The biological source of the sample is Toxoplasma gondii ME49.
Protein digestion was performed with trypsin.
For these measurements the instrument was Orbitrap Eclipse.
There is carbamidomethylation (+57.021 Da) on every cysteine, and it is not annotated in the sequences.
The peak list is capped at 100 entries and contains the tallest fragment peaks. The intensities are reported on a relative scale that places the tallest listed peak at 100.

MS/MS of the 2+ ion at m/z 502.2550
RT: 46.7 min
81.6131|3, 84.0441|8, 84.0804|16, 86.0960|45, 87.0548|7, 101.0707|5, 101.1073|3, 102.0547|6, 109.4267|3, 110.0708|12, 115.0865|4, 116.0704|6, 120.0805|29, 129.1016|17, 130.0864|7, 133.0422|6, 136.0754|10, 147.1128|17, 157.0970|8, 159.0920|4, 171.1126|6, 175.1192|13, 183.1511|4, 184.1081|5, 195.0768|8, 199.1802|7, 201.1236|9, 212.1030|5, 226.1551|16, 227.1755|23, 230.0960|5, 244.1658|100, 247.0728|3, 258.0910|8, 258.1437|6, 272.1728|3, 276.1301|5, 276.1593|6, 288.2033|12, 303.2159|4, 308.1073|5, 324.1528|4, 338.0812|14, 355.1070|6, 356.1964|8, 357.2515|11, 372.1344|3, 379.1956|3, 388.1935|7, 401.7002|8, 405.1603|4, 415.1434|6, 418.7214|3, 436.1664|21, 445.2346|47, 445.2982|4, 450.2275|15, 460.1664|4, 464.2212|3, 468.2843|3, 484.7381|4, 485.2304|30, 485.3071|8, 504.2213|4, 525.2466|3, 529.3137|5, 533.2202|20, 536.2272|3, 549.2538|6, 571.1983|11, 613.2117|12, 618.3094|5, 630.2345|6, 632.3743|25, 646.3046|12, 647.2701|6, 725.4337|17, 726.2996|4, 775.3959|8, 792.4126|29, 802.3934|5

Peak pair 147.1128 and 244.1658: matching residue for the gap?
They sit 97.0530 apart, and that matches proline (P) (residue mass 97.0528).

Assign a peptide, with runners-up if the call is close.
NPCFQIPK, 99%

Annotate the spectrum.
147.1128 y1, 244.1658 y2, 357.2515 y3, 485.3071 y4, 632.3743 y5, 792.4126 y6, 445.2346 y7^2, 212.1030 b2, 372.1344 b3, 647.2701 b5, 129.1016 y1-18, 130.0864 y1-17, 226.1551 y2-18, 468.2843 y4-17, 775.3959 y6-17, 388.1935 y6-17^2, 195.0768 b2-17, 355.1070 b3-17, 630.2345 b5-17, 87.0548 a1, 184.1081 a2, 230.0960 internal PC-28, 258.0910 internal PC, 308.1073 internal CF, 405.1603 internal PCF, 436.1664 internal CFQ, 533.2202 internal PCFQ, 549.2538 internal CFQI, 646.3046 internal PCFQI, 84.0441 Q-17 immonium, 84.0804 K-17 immonium, 86.0960 L/I immonium, 101.0707 Q immonium, 101.1073 K immonium, 120.0805 F immonium, 133.0422 C(cam) immonium

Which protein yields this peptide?
Myosin H (TGME49_243250, A0A125YQD4), residues 555 to 562.